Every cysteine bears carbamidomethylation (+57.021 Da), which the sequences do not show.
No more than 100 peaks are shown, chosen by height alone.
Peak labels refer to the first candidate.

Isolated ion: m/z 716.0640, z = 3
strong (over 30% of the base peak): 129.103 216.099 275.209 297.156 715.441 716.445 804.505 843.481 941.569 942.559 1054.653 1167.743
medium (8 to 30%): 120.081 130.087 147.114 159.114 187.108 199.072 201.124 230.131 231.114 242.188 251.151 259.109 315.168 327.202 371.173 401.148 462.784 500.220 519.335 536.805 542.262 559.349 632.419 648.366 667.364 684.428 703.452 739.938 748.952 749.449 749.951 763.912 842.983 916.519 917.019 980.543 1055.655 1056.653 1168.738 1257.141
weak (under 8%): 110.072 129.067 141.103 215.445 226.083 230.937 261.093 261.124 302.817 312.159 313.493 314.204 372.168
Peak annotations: [(147.11, "y1 +K"), (275.21, "y2 +K"), (519.34, "y4 +ML"), (632.42, "y5 +L"), (703.45, "y6 +A"), (804.51, "y7 +T"), (941.57, "y8 +H"), (1054.65, "y9 +L"), (1167.74, "y10 +I"), (684.43, "y12^2 +TV"), (748.95, "y13^2 +E"), (842.98, "y15^2 +GM"), (916.52, "y16^2 +F"), (980.54, "y17^2 +Q"), (187.11, "b2 +VS"), (315.17, "b3 +Q"), (129.10, "y1-18"), (130.09, "y1-17"), (739.94, "y13-18^2"), (297.16, "b3-18"), (159.11, "a2"), (201.12, "TV internal"), (216.10, "SQ internal"), (242.19, "LK internal"), (251.15, "LH internal"), (261.09, "ME internal"), (110.07, "H immonium"), (120.08, "F immonium"), (749.45, "y13^2 M+1"), (749.95, "y13^2 M+2"), (843.48, "y15^2 M+1"), (917.02, "y16^2 M+1"), (1055.66, "y9 M+1"), (1056.65, "y9 M+2"), (1168.74, "y10 M+1")]
Sequence: VSQFGMETVILHTALMLKK
Est. probability: 99%
Modified residues: none
Formula: C97H164N24O26S2
Calculated monoisotopic mass: 2145.1690 Da
Share of listed intensity explained: 63%
Bonds covered: 14 of 18
Order not shown by the fragments: V1-S2, G5-M6, T8-V9, M16-L17

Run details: The material is from Homo sapiens. The technique used to fragment the peptides was HCD.